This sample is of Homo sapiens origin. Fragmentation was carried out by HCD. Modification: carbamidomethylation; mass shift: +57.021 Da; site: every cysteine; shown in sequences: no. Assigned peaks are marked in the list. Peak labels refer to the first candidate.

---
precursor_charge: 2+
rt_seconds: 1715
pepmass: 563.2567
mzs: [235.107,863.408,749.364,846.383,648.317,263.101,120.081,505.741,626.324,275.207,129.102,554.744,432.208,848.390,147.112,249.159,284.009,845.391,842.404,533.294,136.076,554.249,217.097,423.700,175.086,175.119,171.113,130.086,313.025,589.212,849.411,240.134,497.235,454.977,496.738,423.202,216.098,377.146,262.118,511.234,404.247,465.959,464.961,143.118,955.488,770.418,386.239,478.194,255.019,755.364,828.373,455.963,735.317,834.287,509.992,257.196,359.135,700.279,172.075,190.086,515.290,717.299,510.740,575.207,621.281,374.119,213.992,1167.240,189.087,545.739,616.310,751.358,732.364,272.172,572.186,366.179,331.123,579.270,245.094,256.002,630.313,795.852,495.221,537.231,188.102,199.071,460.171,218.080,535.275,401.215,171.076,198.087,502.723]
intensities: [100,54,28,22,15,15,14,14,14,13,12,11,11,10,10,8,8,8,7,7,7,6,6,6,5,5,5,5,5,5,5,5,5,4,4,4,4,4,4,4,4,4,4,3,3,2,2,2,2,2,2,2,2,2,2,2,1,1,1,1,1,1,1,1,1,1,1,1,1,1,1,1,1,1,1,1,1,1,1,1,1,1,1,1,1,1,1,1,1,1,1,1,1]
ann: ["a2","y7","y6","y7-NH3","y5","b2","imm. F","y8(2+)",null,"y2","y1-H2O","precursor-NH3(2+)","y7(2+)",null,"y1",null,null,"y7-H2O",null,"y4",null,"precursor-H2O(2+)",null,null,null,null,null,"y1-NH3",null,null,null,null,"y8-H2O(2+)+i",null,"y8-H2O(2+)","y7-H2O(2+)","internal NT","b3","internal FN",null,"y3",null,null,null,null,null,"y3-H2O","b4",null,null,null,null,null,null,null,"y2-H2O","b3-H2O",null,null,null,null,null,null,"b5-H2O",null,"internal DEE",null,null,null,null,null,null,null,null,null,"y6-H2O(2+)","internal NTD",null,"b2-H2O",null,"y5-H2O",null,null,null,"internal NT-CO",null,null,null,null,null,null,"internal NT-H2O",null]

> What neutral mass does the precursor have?
1124.499 Da, from (m/z − 1.00728) × 2.

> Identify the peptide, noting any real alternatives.
DFNTDEEKK (99%)

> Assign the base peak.
The signal at m/z 235.107 corresponds to a2, namely the first 2 residues (DF), charge 1+, minus CO.

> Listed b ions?
b2, b3 and b4.

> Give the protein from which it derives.
Exosome RNA helicase MTR4 (MTREX, P42285), residues 410 to 418.

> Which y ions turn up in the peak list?
y1, y2, y3, y4, y5, y6, y7 and y8.